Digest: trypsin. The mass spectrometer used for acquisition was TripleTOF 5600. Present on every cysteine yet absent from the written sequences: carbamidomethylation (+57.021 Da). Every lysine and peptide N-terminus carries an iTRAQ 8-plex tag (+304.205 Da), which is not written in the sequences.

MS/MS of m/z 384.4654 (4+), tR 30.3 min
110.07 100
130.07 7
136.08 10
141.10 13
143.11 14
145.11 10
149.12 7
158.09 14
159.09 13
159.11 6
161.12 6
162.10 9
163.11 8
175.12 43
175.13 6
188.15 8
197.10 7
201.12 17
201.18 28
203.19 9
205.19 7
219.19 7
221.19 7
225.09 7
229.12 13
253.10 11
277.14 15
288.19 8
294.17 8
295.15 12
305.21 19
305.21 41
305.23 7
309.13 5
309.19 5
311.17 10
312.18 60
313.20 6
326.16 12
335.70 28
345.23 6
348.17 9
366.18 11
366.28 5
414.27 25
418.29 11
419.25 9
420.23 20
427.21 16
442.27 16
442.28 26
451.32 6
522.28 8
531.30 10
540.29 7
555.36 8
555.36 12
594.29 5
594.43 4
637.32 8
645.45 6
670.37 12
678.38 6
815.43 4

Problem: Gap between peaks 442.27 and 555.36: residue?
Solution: Spacing 113.09 -> leucine or isoleucine (L/I), residue mass 113.08.

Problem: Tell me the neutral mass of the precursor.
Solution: The expression (m/z − 1.00728) × 4 evaluates to 1533.832 Da.

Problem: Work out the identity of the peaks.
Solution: 175.12 (y1+ +R), 312.18 (y2+ +H), 427.21 (y3+ +D), 540.29 (y4+ +L), 442.27 (b1+ +H), 555.36 (b2+ +L), 670.37 (b3+ +D), 335.70 (b3++), 158.09 (y1-NH3+), 294.17 (y2-H2O+), 295.15 (y2-NH3+), 522.28 (y4-H2O+), 414.27 (a1+), 110.07 (imm H)

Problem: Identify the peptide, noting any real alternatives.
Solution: HLDLDPLDHR
Match probability: 0.90

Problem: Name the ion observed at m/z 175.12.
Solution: That's y1+ at m/z 175.12, in other words the last residue (R), charge 1+.